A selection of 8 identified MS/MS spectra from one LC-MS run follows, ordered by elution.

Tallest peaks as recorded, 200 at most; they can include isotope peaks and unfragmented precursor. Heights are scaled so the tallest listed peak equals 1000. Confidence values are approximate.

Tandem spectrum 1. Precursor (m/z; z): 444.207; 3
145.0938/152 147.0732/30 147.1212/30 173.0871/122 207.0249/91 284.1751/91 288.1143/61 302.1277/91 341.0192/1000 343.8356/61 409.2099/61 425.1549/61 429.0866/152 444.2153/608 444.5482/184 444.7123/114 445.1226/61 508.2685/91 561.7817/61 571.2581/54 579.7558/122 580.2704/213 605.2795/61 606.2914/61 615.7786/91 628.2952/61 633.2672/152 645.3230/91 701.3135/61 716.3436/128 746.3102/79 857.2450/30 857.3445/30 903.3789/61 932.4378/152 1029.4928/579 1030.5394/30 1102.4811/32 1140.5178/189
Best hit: TAEPSEAHSHHK
Confidence: 90%
Mods: none
Assigned peaks: 284.18 = y2, 343.84 = y9+++, 444.22 = parent+++, 444.55 = parent+++ 13C, 508.27 = y4, 571.26 = y10-NH3++, 606.29 = y11-H2O++, 628.30 = y5-NH3, 645.32 = y5, 932.44 = y8, 1029.49 = y9, 1140.52 = y10-H2O

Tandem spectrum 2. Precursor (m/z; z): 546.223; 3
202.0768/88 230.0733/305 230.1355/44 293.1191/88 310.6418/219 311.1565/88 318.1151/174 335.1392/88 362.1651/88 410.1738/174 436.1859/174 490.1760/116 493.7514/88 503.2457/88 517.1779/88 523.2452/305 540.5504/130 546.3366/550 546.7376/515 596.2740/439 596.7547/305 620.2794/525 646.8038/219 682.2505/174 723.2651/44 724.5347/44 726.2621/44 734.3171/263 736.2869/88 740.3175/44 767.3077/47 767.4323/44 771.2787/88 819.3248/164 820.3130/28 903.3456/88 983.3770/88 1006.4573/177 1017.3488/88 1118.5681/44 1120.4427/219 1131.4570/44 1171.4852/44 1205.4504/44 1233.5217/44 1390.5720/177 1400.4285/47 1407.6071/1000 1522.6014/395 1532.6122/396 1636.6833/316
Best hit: NDDTADRDNPSTC[+57.0215]R
Confidence: 90%
Mods: carbamidomethylation on C13
Assigned peaks: 230.07 = b2, 310.64 = y5++, 318.12 = y2-NH3, 436.19 = y3, 517.18 = b5, 540.55 = parent-NH3+++, 596.27 = y10++, 620.28 = y5, 723.27 = b13-NH3++, 734.32 = y6, 771.28 = b7-NH3, 903.35 = b8, 1390.57 = y12-NH3, 1407.61 = y12, 1522.60 = y13

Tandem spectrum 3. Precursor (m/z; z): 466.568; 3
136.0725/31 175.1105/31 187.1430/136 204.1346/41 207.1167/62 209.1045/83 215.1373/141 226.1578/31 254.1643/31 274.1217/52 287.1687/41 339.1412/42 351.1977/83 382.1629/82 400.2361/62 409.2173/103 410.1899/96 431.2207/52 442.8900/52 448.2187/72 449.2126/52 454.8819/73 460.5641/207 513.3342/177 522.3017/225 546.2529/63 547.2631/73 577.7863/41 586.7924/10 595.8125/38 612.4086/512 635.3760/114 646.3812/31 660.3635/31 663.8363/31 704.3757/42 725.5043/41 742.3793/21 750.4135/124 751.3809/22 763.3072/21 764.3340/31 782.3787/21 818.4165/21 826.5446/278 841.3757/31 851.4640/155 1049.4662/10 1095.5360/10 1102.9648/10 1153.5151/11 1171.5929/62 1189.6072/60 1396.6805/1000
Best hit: AHSNHTDIISFR
Confidence: 99%
Mods: none
Assigned peaks: 209.10 = b2, 274.12 = b5++, 339.14 = internal-HSN, 382.16 = b7++, 409.22 = y3, 442.89 = y11+++, 460.56 = parent-H2O+++, 522.30 = y4, 586.79 = y10-NH3++, 635.38 = y5, 663.84 = y11++, 750.41 = y6, 763.31 = b7, 851.46 = y7, 1171.59 = y10-H2O, 1189.61 = y10

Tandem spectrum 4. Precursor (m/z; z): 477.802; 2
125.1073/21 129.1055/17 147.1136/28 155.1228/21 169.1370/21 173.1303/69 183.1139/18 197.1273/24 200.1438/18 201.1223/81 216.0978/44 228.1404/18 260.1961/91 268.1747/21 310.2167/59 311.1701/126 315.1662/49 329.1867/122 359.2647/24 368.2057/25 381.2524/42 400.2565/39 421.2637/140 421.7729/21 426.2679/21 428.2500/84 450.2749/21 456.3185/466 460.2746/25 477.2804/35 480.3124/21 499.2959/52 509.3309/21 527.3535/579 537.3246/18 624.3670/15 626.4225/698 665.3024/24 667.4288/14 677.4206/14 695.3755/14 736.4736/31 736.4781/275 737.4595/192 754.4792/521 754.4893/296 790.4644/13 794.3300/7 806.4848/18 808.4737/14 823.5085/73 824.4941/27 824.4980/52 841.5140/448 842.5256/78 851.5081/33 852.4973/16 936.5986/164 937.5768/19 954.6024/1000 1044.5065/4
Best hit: LSQVAPVLK
Confidence: 99%
Mods: none
Assigned peaks: 147.11 = y1, 173.13 = a2, 183.11 = b2-H2O, 197.13 = internal-PV, 201.12 = b2, 216.10 = internal-SQ, 260.20 = y2, 311.17 = b3-H2O, 315.17 = internal-SQV, 329.19 = b3, 359.26 = y3, 381.25 = internal-APVL, 400.26 = a4, 421.26 = y8++, 428.25 = b4, 456.32 = y4, 527.35 = y5, 626.42 = y6, 737.46 = y7-NH3, 754.48 = y7, 823.51 = y8-H2O, 824.49 = y8-NH3, 841.51 = y8, 954.60 = parent

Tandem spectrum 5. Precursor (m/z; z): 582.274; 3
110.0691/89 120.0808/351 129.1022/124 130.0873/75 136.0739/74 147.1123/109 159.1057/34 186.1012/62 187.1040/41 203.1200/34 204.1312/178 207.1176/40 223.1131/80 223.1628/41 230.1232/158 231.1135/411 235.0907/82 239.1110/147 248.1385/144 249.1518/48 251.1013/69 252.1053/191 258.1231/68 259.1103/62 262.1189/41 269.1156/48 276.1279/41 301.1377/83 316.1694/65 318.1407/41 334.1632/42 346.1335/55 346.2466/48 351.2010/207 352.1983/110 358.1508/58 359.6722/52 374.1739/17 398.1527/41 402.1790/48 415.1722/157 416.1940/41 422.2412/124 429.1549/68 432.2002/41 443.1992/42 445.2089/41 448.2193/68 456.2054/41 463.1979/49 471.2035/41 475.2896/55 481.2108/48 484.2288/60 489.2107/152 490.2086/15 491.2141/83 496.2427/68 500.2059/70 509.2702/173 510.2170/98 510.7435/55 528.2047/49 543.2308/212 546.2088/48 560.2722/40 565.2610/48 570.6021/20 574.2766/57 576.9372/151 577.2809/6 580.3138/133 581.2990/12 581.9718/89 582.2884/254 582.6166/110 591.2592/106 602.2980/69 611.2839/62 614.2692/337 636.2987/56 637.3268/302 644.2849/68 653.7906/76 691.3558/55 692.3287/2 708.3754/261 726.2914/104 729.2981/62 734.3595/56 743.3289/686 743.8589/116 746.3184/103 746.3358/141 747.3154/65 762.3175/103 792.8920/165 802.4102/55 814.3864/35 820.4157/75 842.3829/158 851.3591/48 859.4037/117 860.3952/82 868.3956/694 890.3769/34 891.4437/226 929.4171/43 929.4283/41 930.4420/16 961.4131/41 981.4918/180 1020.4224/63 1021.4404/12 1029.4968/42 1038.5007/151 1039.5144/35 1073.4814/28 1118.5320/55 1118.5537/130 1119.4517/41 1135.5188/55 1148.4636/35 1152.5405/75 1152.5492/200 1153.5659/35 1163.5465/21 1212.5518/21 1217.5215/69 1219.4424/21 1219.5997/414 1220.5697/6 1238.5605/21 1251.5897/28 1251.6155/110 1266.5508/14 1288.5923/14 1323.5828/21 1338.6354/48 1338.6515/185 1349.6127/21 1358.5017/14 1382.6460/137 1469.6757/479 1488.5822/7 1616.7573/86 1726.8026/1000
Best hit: QFSYTHIC[+57.0215]AGASAFGK
Confidence: 99%
Mods: carbamidomethylation on C8
Assigned peaks: 110.07 = imm. H, 120.08 = imm. F, 129.10 = y1-H2O, 130.09 = y1-NH3, 136.07 = imm. Y, 147.11 = y1, 204.13 = y2, 248.14 = a2, 258.12 = b2-H2O, 259.11 = b2-NH3, 276.13 = b2, 346.13 = b3-NH3, 351.20 = y3, 352.20 = internal-THI, 402.18 = internal-YTH, 422.24 = y4, 489.21 = internal-SYTH, 509.27 = y5, 510.22 = b8-H2O++, 580.31 = y6, 637.33 = y7, 653.79 = b12-NH3++, 708.38 = y8, 746.32 = b6-H2O, 747.32 = b6-H2O 13C, 851.36 = y9-NH3, 859.40 = b7-H2O, 860.40 = b7-NH3, 868.40 = y9, 981.49 = y10, 1020.42 = b8-NH3, 1118.53 = y11, 1148.46 = b10-NH3, 1219.60 = y12, 1323.58 = b12, 1382.65 = y13, 1469.68 = y14, 1616.76 = y15
Another precursor seems to contribute: NHYQAEVFSVNFAESEEAKK (4+, m/z 582.53): 346.25 = y3, 415.17 = b3, 475.29 = y4, 543.23 = b4, 614.27 = b5, 691.36 = y6, 891.44 = y8, 1038.50 = y9, 1152.55 = y10, 1251.62 = y11, 1338.65 = y12

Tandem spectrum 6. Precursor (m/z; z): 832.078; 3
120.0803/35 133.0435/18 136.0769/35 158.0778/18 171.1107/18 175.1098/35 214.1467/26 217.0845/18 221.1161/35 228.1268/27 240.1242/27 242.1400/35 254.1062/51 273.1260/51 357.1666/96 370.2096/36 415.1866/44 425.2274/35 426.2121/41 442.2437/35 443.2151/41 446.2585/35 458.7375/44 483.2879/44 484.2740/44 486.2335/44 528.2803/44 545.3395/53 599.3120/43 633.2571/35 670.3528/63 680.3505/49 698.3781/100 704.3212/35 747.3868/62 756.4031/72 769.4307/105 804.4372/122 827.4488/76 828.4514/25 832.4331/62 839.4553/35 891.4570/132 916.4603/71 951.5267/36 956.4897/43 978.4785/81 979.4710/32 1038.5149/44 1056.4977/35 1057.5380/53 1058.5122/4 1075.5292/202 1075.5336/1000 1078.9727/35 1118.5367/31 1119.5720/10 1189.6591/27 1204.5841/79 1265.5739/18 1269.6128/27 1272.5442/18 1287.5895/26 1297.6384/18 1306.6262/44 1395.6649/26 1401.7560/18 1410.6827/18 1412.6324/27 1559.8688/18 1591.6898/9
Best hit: VASGQALAAFC[+57.0215]LTEPSSGSDVASIR
Confidence: 90%
Mods: carbamidomethylation on C11
Assigned peaks: 120.08 = imm. F, 133.04 = imm. C(cam), 171.11 = b2, 370.21 = internal-GQAL, 443.22 = b5, 545.34 = y5, 698.38 = b8, 747.39 = y7, 769.43 = b9, 891.46 = y9, 978.48 = y10, 1057.54 = y11-H2O, 1058.51 = b11-H2O, 1075.53 = y11, 1204.58 = y12, 1287.59 = y13-H2O

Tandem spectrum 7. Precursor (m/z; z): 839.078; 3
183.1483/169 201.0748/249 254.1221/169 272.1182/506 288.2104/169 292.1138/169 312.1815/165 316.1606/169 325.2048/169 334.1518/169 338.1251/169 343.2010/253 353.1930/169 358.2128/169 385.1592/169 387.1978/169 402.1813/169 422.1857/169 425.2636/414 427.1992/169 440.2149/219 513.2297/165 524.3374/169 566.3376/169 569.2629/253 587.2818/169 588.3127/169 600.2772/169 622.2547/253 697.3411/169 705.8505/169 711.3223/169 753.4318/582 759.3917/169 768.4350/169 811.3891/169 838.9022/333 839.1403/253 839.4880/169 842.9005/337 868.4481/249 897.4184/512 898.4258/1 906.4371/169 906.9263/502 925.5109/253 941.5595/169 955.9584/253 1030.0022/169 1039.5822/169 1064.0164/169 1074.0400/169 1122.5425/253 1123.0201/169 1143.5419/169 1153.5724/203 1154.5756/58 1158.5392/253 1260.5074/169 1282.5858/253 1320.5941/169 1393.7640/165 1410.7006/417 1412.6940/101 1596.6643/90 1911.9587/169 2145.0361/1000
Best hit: EAAVSFVQC[+57.0215]LQEDLGDQTVLHR
Confidence: 90%
Mods: carbamidomethylation on C9
Assigned peaks: 272.12 = b3, 312.18 = y2, 402.18 = internal-QC[+57.0215]L, 425.26 = y3, 440.21 = b5-H2O, 524.34 = y4, 587.28 = b6-H2O, 697.34 = y12-NH3++, 705.85 = y12++, 753.43 = y6, 868.45 = y7, 897.42 = y15-H2O++, 906.44 = y15++, 955.96 = y16++, 1064.02 = y18-H2O++, 1122.54 = y19++, 1153.57 = y10, 1154.58 = y10 13C, 1410.70 = y12, 2145.04 = y18

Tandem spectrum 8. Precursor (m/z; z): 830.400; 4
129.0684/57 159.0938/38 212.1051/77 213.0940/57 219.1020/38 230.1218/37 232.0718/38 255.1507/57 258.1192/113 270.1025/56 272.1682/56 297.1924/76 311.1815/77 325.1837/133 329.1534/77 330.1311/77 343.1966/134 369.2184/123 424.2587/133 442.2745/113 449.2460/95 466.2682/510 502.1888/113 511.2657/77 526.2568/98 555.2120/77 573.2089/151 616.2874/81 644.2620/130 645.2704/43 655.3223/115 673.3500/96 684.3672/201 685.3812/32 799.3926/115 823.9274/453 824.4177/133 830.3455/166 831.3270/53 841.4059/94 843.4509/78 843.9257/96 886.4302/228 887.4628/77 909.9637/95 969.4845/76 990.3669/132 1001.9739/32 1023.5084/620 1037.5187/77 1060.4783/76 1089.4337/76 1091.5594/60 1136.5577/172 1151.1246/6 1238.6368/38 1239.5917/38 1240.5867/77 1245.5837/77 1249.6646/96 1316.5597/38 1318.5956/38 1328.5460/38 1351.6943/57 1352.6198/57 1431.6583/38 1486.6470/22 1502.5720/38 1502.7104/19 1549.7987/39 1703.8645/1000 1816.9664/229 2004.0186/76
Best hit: GATLVC[+57.0215]AWAEEGADALGPDGQLLHSDAFPPPR
Confidence: 90%
Mods: carbamidomethylation on C6
Assigned peaks: 129.07 = b2, 159.09 = imm. W, 212.11 = b3-H2O, 255.15 = y2-NH3, 272.17 = y2, 325.18 = b4-H2O, 330.13 = internal-AEE, 343.20 = b4, 369.22 = y3, 424.26 = b5-H2O, 442.27 = b5, 449.25 = y4-NH3, 466.27 = y4, 655.32 = b7-H2O, 823.93 = y15++, 841.41 = b8-H2O, 843.93 = y16-NH3++, 886.43 = y8, 1023.51 = y9, 1037.52 = y20++, 1245.58 = b12, 1249.66 = y11, 1549.80 = y14, 1703.86 = y16, 1816.97 = y17

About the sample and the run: The proteins had been digested by trypsin.